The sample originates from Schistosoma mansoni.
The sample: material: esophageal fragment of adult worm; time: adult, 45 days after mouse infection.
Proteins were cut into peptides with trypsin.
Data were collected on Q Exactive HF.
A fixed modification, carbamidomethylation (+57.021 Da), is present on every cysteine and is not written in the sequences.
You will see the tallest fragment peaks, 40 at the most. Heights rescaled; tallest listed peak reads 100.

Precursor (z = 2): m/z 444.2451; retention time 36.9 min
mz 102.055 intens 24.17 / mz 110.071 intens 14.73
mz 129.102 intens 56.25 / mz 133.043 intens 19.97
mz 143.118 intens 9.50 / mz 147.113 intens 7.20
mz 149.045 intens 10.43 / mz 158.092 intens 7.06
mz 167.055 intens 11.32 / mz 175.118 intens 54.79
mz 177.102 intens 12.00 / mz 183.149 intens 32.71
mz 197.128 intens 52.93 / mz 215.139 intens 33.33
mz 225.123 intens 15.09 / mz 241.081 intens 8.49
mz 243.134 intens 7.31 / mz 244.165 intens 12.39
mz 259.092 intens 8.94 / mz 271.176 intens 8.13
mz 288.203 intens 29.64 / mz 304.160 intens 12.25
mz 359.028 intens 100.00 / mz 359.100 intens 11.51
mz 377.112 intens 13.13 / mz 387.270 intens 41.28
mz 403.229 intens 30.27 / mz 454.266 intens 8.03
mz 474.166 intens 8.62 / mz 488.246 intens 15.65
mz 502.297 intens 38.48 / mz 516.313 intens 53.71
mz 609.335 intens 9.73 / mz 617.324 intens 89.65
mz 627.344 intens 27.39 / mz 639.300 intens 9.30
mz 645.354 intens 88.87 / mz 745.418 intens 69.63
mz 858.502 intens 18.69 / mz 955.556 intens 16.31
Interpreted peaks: 645.354 is y5 | 175.118 is y1 | 516.313 is y4 | 387.270 is y3 | 215.139 is a2 | 288.203 is y2 | 627.344 is y5-H2O | 102.055 is a1 | 225.123 is b2-H2O | 271.176 is y2-NH3 | 243.134 is b2 | 158.092 is y1-NH3
Rank 1: ELEEVIR
Posterior probability: 99%
Modifications: none; Calculated mass: 886.4760 Da; Mass error: -0.4 ppm; Matched intensity: 36%; Cleavages seen: 5 of 6; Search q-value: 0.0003; Neutral mass: 886.476 Da
Likely also present: CTDPIKDVVER (3+), giving 304.160 is y2 | 377.112 is b3 | 403.229 is y3 | 474.166 is b4 | 502.297 is y4 | 617.324 is y5 | 745.418 is y6 | 858.502 is y7 | 955.556 is y8